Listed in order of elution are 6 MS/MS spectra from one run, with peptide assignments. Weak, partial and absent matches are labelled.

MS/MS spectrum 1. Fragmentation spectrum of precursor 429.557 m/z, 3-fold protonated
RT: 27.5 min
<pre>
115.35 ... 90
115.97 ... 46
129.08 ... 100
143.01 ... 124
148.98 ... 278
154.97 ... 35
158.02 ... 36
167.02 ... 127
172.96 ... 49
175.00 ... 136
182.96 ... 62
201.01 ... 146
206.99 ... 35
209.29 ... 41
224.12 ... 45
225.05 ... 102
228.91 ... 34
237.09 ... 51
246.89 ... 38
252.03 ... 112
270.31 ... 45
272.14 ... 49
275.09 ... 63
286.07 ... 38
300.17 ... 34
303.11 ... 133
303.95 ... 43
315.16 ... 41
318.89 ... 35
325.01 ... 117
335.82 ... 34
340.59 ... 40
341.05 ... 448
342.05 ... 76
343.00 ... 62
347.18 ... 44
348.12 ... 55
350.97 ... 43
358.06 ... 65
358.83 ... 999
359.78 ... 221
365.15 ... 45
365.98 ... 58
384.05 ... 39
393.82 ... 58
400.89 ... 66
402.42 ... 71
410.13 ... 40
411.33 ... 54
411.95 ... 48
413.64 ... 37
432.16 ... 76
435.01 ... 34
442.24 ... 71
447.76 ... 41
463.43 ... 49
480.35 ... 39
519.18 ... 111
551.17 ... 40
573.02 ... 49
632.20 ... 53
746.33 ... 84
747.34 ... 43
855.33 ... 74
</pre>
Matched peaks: nothing assigned
Top candidate: no reliable match

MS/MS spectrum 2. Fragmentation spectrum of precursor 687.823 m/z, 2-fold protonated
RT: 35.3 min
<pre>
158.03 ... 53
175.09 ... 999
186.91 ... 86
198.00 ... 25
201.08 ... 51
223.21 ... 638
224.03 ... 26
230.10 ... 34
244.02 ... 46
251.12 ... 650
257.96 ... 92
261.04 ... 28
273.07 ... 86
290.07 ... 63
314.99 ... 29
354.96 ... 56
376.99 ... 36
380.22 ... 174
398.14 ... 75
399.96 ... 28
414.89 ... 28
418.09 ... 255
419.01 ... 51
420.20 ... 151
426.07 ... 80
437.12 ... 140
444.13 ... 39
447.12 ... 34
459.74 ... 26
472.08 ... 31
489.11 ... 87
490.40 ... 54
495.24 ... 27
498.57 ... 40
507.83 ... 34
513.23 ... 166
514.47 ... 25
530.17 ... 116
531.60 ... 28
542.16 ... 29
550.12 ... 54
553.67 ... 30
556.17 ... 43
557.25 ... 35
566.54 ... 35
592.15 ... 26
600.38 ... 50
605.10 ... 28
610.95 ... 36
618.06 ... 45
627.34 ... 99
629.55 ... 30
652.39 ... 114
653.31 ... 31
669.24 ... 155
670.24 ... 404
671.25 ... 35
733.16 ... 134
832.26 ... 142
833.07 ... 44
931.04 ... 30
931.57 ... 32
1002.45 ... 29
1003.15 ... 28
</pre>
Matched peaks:
418.09: y4
489.11: y5 +A
618.06: y6 +E
733.16: y7 +D
832.26: y8 +V
1002.45: y10 +AV
186.91: b2 +EG
244.02: b3 +G
444.13: b5 +EA
472.08: y5-NH3
354.96: b4-H2O
426.07: b5-H2O
419.01: y4 13C
833.07: y8 13C
Top candidate: EGGEAVVDEAPSSK
ID confidence: 0.90
PTMs: none
Peptide ends: one end was not made by the enzyme

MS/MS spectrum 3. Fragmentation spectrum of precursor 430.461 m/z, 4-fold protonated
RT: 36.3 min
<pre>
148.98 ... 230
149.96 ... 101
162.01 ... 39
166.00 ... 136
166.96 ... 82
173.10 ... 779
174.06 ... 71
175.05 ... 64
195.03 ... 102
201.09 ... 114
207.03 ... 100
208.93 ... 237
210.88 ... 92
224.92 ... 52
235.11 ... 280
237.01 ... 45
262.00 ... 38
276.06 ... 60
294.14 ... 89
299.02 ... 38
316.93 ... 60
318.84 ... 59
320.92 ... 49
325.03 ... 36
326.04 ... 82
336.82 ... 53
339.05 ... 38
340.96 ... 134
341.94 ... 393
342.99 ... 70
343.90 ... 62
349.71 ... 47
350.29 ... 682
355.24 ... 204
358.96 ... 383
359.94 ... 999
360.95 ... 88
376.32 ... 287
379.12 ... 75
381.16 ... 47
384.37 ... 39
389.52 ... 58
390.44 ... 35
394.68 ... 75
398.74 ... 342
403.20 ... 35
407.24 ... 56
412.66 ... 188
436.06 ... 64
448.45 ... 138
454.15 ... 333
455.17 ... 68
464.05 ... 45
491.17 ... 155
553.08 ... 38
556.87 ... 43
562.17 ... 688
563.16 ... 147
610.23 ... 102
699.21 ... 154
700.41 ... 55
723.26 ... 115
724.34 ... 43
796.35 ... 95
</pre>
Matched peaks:
491.17: y4
562.17: y5 +A
699.21: y6 +H
350.29: y6++
796.35: y7 +P
398.74: y7++
556.87: y11++
201.09: b2 +SL
376.32: b8++
173.10: a2
563.16: y5 13C
700.41: y6 13C
Top candidate: SLIGVHGSGDPHADNSR
ID confidence: 0.99
PTMs: none
Peptide ends: one end was not made by the enzyme

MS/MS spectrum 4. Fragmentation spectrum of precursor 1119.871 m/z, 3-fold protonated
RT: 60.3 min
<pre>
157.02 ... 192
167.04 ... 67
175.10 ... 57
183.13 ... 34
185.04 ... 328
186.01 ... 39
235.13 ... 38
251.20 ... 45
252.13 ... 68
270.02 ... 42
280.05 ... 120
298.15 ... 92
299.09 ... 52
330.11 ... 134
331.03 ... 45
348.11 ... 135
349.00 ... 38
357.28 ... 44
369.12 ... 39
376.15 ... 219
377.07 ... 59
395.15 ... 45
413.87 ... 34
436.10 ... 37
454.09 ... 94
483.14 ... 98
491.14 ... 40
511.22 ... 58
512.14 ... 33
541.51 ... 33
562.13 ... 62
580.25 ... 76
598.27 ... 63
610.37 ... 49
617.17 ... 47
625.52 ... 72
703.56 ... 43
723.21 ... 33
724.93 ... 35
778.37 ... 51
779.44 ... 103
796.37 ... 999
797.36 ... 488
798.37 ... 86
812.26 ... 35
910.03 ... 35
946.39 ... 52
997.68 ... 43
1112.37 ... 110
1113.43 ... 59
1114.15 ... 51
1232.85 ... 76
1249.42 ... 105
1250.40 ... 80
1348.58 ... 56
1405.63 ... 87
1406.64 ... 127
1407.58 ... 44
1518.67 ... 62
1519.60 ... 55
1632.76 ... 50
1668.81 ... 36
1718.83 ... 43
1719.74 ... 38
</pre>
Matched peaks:
175.10: y1 +R
376.15: y3 +NS
491.14: y4 +D
562.13: y5 +A
796.37: y7 +PH
1112.37: y11
1249.42: y12 +H
1405.63: y14 +GV
1518.67: y15 +I
1718.83: y17 +SL
946.39: y19++ +TA
185.04: b2 +SP
298.15: b3 +L
395.15: b4 +P
778.37: y7-H2O
779.44: y7-NH3
167.04: b2-H2O
280.05: b3-H2O
157.02: a2 or y1-H2O
377.07: y3 13C
797.36: y7 13C
1113.43: y11 13C
1250.40: y12 13C
1519.60: y15 13C
1719.74: y17 13C
Top candidate: SPLPSYYSPATTTTTASLIGVHGSGDPHADNSR
ID confidence: 0.90
PTMs: none
Peptide ends: one end was not made by the enzyme

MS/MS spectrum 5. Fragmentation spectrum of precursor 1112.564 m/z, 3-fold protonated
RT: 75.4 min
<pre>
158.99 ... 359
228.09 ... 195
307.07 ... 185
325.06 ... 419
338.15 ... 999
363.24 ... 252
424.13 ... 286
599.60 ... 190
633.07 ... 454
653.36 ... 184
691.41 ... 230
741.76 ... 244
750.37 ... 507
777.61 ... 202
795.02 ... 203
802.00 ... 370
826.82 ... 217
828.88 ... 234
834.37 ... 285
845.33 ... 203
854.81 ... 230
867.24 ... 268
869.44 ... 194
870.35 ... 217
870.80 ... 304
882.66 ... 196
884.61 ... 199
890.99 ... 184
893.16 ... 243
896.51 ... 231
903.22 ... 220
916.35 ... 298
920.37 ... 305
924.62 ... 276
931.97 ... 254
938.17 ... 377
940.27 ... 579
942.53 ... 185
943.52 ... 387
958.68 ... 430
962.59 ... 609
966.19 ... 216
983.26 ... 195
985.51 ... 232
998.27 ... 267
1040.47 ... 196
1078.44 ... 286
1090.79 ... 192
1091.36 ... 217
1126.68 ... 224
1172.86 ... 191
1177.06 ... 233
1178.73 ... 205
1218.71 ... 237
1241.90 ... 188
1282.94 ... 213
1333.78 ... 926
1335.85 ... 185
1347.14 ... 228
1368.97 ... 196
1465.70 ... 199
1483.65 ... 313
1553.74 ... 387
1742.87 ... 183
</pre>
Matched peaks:
338.15: y2 +YR
653.36: y5 +TVD
750.37: y6 +P
920.37: y8 +GL
1333.78: y12
1553.74: y14 +GY
777.61: y14++
834.37: y15++ +I
1091.36: y19++
958.68: b9
691.41: b13++
741.76: b14++ +T
1218.71: y11-H2O
869.44: b8-H2O
870.35: b8-NH3
1465.70: b14-NH3
882.66: b16-H2O++
158.99: immonium W
Top candidate: LGTMAC[Carbamidomethyl]RPAPVQVTWIGYPNTTGLPTVDYR isolated at M+1
ID confidence: 0.90
PTMs: carbamidomethylation on C6

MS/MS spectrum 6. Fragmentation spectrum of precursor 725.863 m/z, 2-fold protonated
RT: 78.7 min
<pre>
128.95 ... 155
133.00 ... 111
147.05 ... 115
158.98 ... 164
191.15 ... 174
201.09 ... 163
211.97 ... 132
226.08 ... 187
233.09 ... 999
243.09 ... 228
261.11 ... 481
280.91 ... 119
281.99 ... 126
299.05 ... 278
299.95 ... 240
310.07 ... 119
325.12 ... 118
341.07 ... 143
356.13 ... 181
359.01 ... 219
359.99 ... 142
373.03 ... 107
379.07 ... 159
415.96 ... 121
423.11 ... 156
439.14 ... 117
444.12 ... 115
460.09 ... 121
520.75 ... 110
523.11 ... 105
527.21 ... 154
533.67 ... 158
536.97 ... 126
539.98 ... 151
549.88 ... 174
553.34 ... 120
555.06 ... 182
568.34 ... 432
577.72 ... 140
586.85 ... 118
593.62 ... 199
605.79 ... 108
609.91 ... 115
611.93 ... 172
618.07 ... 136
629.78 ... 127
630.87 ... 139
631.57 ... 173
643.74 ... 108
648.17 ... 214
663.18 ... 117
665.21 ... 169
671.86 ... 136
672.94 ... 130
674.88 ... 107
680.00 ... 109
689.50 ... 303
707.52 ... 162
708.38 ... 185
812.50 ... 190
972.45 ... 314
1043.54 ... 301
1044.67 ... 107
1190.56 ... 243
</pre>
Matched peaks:
147.05: y1 +K
310.07: y2 +Y
423.11: y3 +L
665.21: y5 +NQ
812.50: y6 +F
972.45: y7 +C[Carbamidomethyl]
1043.54: y8 +A
1190.56: y9 +F
261.11: b2 +FI
243.09: b2-H2O
233.09: a2
1044.67: y8 13C
Top candidate: FIFAC[Carbamidomethyl]FNQLYK
ID confidence: 0.99
PTMs: carbamidomethylation on C5

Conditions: Organism of origin: Arabidopsis thaliana. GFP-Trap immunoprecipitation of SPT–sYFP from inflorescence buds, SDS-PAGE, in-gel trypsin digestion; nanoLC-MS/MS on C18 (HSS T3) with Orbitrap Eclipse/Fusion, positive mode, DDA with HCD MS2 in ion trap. Sample details: material: inflorescence. Proteins were cut into peptides with trypsin. Fragmentation by HCD. Fragment tolerance: 0.5 m/z.